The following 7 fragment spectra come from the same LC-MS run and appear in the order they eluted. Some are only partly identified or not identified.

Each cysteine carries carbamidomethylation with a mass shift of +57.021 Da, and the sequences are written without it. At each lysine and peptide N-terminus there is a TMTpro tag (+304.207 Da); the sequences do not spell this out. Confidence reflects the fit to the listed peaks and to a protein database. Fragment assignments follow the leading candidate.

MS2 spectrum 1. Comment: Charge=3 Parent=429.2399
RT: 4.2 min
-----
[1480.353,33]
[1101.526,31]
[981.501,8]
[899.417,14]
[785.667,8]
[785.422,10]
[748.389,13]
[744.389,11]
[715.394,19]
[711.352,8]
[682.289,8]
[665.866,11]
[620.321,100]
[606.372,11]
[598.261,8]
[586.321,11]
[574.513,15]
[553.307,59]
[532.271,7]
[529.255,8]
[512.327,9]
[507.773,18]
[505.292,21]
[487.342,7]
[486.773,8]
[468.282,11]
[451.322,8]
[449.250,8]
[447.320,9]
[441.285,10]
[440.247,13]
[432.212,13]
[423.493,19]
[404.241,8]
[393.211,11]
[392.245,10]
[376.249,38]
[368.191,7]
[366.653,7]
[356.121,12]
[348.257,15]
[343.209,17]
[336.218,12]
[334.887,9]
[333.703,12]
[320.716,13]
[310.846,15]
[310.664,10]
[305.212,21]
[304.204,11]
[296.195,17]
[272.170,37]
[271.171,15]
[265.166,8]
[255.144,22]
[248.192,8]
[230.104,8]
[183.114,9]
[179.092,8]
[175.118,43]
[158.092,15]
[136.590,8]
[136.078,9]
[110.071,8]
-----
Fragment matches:
| m/z | ion |
|---|---|
| 175.118 | y1 +R |
| 272.170 | y2 +P |
| 136.590 | y2^2+ |
| 343.209 | y3 +A |
| 553.307 | y5 +N(-nh3)I |
| 333.703 | y6^2+ +L |
| 376.249 | b1 +A |
| 505.292 | b2 +E |
| 620.321 | b3 +D |
| 158.092 | y1-NH3 |
| 255.144 | y2-NH3 |
| 715.394 | b4-H2O |
| 348.257 | a1 |
| 305.212 | whole tag |
Assignment: AEDLN(-nh3)IAPR - 0.75; anything else - 0.25

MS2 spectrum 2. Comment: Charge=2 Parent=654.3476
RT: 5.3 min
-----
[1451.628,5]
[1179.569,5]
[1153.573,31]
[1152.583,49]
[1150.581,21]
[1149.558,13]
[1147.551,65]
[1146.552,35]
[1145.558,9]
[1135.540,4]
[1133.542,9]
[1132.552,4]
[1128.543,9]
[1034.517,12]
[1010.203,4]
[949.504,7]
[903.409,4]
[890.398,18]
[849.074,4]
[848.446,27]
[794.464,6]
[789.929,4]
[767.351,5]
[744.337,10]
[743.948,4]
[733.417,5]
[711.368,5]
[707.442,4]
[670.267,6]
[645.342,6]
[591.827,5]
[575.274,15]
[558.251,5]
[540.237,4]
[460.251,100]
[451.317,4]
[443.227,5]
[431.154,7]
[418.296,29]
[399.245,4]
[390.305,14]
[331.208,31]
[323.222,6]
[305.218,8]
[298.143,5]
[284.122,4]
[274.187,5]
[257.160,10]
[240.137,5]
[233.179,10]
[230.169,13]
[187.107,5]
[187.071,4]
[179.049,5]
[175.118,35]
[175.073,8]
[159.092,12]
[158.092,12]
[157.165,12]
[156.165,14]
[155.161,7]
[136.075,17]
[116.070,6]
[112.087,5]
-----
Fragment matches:
| m/z | ion |
|---|---|
| 175.118 | y1 +R |
| 274.187 | y2 +V |
| 331.208 | y3 +G |
| 460.251 | y4 +E |
| 575.274 | y5 +D |
| 890.398 | y7 +WE |
| 418.296 | b1 +L |
| 733.417 | b3 +WE |
| 848.446 | b4 +D |
| 1034.517 | b6 +EG |
| 158.092 | y1-NH3 |
| 257.160 | y2-NH3 |
| 443.227 | y4-NH3 |
| 558.251 | y5-NH3 |
| 390.305 | a1 |
| 645.342 | p-H2O^2+ |
| 187.071 | internal EG |
| 431.154 | internal WED |
| 112.087 | imm R-NH3 |
| 159.092 | imm W |
Assignment: LWEDEGVR - 0.99
Mass error: -2.7 ppm
Stretches of unproven order: W2-E3

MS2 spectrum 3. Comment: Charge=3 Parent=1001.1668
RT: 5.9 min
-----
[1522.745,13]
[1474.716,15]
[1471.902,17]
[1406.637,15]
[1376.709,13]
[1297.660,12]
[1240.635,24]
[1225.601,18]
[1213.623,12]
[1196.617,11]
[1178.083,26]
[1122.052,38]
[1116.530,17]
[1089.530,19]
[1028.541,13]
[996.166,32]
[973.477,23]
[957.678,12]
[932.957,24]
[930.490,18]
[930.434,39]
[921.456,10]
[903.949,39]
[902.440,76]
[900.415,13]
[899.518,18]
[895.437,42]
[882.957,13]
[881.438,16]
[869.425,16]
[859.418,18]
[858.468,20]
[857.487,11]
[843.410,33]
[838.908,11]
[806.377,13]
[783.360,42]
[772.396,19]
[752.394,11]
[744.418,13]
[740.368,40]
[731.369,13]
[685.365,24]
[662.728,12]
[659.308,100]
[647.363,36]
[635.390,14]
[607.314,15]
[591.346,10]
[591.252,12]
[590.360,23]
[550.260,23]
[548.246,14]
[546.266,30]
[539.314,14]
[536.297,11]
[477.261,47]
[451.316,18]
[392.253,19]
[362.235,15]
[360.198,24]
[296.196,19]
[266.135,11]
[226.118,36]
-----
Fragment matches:
| m/z | ion |
|---|---|
| 360.198 | y3 +QGR |
| 546.266 | y5 +GE |
| 659.308 | y6 +P(ox) |
| 772.396 | y7 +I |
| 859.418 | y8 +S |
| 1240.635 | y12 |
| 1297.660 | y13 +G |
| 1522.745 | y15 +PQ |
| 1178.083 | y24^2+ |
| 362.235 | b1 +G |
| 477.261 | b2 +D |
| 647.363 | b4 +IG |
| 744.418 | b5 +P |
| 1196.617 | b10 |
| 550.260 | internal PP(ox)GPQG |
Assignment: GDIGPP(ox)GPQGP(ox)P(ox)GPQGPNGLSIP(ox)GEQGR - 0.50; GDIGPP(ox)GP(ox)QGPP(ox)GPQGPNGLSIP(ox)GEQGR - 0.10; GDIGP(ox)P(ox)GPQGPP(ox)GPQGPNGLSIP(ox)GEQGR - 0.05; anything else - 0.35

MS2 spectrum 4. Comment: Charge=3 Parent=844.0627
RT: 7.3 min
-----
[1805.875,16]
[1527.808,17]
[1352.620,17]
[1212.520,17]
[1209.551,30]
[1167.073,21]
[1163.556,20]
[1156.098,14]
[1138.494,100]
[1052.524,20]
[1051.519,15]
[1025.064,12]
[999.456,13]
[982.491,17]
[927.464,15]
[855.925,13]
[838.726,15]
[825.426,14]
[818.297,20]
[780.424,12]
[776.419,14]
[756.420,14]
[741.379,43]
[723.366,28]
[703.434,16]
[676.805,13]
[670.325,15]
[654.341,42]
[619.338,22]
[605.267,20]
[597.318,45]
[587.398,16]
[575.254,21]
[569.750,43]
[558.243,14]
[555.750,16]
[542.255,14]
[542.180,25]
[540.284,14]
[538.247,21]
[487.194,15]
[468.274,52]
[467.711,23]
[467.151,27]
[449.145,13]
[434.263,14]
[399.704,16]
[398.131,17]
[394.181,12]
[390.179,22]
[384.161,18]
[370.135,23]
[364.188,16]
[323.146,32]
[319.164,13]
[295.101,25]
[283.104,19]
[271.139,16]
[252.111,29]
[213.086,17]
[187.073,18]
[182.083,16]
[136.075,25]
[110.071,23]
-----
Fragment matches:
| m/z | ion |
|---|---|
| 182.083 | y1 +Y |
| 390.179 | y3 +HA |
| 575.254 | y5 +AN |
| 1051.519 | y9 |
| 468.274 | b1 +Y |
| 597.318 | b2 +E |
| 654.341 | b3 +G |
| 741.379 | b4 +S |
| 1138.494 | b9 |
| 1209.551 | b10 +A |
| 487.194 | y4-NH3 |
| 723.366 | b4-H2O |
| 271.139 | internal AAQ |
| 283.104 | internal D(-h2o)GGA |
| 323.146 | internal ANH |
| 364.188 | internal SLY |
| 394.181 | internal ANHA |
| 110.071 | imm H |
| 136.075 | imm Y |
| 1052.524 | y9 isotope |
Assignment: YEGSGED(-h2o)GGAAAQSLYIANHAY - 0.20; YEGSGE(-h2o)DGGAAAQSLYIANHAY - 0.15; anything else - 0.65

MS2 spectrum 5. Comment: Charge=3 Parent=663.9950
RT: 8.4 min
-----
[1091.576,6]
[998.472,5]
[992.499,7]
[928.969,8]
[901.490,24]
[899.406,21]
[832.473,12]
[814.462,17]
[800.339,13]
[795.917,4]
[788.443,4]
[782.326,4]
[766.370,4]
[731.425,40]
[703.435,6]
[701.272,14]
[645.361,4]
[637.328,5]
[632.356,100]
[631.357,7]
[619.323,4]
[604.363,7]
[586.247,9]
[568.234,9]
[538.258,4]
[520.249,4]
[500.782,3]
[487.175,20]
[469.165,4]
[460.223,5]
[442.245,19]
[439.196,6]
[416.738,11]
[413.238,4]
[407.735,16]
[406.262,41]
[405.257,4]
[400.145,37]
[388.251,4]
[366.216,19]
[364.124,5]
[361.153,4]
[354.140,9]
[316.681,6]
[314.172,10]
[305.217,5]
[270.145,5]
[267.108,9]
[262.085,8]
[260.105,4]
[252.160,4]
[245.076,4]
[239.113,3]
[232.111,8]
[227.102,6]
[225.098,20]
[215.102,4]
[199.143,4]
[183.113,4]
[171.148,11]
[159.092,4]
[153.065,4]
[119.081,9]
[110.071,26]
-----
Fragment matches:
| m/z | ion |
|---|---|
| 400.145 | y3 +HED |
| 487.175 | y4 +S |
| 586.247 | y5 +V |
| 701.272 | y6 +D |
| 800.339 | y7 +V |
| 899.406 | y8 +V |
| 998.472 | y9 +V |
| 406.262 | b1 +T |
| 632.356 | b3 +PE |
| 731.425 | b4 +V |
| 832.473 | b5 +T |
| 992.499 | b6 +C |
| 1091.576 | b7 +V |
| 928.969 | b14^2+ |
| 245.076 | y2-H2O |
| 469.165 | y4-H2O |
| 568.234 | y5-H2O |
| 782.326 | y7-H2O |
| 814.462 | b5-H2O |
| 604.363 | a3 |
| 171.148 | internal VV-CO |
| 199.143 | internal VV |
| 215.102 | internal VD |
| 225.098 | internal SH |
| 227.102 | internal PE |
| 232.111 | internal CV-CO |
| 239.113 | internal HE-CO |
| 260.105 | internal CV |
| 262.085 | internal TC |
| 267.108 | internal HE |
| 314.172 | internal VVD |
| 354.140 | internal SHE |
| 361.153 | internal VTC |
| 413.238 | internal VVVD |
| 439.196 | internal DVSH |
| 460.223 | internal VTCV |
| 110.071 | imm H |
Assignment: TPEVTCVVVDVSHED - 0.99
Mass error: -2.7 ppm
Stretches of unproven order: P2-E3, H13-E14

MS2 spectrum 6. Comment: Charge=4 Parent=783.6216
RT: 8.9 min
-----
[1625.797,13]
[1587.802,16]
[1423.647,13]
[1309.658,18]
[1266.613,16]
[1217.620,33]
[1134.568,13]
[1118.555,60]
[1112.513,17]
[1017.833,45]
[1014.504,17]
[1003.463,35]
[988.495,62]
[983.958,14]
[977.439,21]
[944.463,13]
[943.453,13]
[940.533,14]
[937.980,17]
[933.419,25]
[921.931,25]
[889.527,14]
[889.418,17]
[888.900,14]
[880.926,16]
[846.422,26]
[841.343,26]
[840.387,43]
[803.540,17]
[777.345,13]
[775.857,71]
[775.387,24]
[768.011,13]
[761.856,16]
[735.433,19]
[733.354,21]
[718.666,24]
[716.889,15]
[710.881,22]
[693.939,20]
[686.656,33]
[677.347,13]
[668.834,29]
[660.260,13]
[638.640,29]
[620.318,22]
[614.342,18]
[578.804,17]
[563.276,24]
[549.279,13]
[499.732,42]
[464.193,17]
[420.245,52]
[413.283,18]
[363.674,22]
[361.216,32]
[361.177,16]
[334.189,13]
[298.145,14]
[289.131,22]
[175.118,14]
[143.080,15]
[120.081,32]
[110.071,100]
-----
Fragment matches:
| m/z | ion |
|---|---|
| 175.118 | y1 +R |
| 775.387 | y6 |
| 846.422 | y7 +A |
| 1118.555 | y10 +SAN |
| 1217.620 | y11 +V |
| 921.931 | y16^2+ |
| 1003.463 | y17^2+ +Y |
| 420.245 | b1 +D |
| 677.347 | b3 +QE |
| 889.418 | b5 +PD |
| 988.495 | b6 +V |
| 563.276 | b7^2+ +H |
| 775.857 | b10^2+ +YDF |
| 840.387 | b11^2+ +E |
| 888.900 | b12^2+ +P |
| 289.131 | y2-NH3 |
| 943.453 | y8-NH3 |
| 668.834 | y12-H2O^2+ |
| 1112.513 | y19-H2O^2+ |
| 334.189 | internal PHV |
| 110.071 | imm H |
| 120.081 | imm F |
| 944.463 | y8-NH3 isotope |
Assignment: DQEPDVHYDFEPHVSANAWSPVMR isolated at M+1 - 0.98
Stretches of unproven order: Q2-E3, P4-D5, D9-F10, S15-N17, W19-M23

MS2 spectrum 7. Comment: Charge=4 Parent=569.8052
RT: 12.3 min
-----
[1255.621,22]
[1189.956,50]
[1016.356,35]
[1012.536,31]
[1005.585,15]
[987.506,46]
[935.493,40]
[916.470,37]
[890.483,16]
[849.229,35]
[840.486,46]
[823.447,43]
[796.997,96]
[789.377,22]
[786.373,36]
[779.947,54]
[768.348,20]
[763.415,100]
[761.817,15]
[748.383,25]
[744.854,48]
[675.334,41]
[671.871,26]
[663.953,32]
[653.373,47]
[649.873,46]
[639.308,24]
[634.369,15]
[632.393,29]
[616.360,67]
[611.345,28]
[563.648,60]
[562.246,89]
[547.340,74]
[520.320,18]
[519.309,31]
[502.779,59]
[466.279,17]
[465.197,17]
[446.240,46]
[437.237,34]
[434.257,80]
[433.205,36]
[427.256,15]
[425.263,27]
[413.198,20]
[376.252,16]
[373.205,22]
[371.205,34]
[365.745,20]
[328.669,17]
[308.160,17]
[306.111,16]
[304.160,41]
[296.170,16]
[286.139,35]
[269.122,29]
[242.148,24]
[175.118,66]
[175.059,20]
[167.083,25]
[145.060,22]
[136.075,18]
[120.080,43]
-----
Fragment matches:
| m/z | ion |
|---|---|
| 175.118 | y1 +R |
| 304.160 | y2 +E |
| 433.205 | y3 +E |
| 562.246 | y4 +E |
| 675.334 | y5 +L |
| 916.470 | y7 +LQ |
| 987.506 | y8 +A |
| 434.257 | b1 +E |
| 547.340 | b2 +L |
| 634.369 | b3 +S |
| 763.415 | b4 +E |
| 786.373 | y6-NH3 |
| 1255.621 | y10-NH3 |
| 616.360 | b3-H2O |
| 671.871 | b9-H2O^2+ |
Assignment: ELSEQIQ(deam)RALQLEEER - 0.80; ELSEQ(deam)IQRALQLEEER - 0.05

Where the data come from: The sample was obtained from Homo sapiens. Experimental condition: run type: fraction series; material: spinal cord tissue; extract: high-pH reversed-phase peptide fraction; fraction: 56. Proteins were proteolysed with trypsin. MS2 spectra: HCD, acquired on Orbitrap Astral.